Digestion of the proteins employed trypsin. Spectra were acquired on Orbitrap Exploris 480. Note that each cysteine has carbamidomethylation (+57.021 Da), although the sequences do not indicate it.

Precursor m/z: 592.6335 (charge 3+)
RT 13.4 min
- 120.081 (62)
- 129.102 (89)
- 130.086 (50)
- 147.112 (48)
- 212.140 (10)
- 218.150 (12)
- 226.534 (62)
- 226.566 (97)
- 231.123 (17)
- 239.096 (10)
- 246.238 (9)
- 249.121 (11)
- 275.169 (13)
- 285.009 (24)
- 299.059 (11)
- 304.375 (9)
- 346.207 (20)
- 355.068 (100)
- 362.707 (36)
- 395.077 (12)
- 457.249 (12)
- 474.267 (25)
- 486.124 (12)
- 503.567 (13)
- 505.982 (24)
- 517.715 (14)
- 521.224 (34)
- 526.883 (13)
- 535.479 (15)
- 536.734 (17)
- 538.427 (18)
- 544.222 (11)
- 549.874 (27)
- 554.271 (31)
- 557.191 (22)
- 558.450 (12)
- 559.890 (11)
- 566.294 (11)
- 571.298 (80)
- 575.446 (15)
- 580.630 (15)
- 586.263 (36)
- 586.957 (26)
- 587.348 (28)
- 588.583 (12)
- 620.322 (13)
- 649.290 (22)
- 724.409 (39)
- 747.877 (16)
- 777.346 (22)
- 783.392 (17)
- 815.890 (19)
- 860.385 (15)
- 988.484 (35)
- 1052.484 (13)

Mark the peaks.
147.112 is y1, 218.150 is y2, 275.169 is y3, 346.207 is y4, 474.267 is y5, 587.348 is y6, 724.409 is y7, 362.707 is y7(2+), 249.121 is b2, 649.290 is b5, 777.346 is b7, 1052.484 is b9, 129.102 is y1-H2O, 130.086 is y1-NH3, 860.385 is b8-CH4SO, 988.484 is b9-CH4SO, 586.263 is b10-H2O(2+), 571.298 is precursor-CH4SO(3+), 586.957 is precursor-NH3(3+), 120.081 is Imm-F

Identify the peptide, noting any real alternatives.
FTERDGAM[Oxidation]KHIQAGAK (0.99)

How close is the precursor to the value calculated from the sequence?
The calculated m/z is 592.6334, so the error is +0.1 ppm.

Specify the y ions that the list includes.
y1, y2, y3, y4, y5, y6 and y7.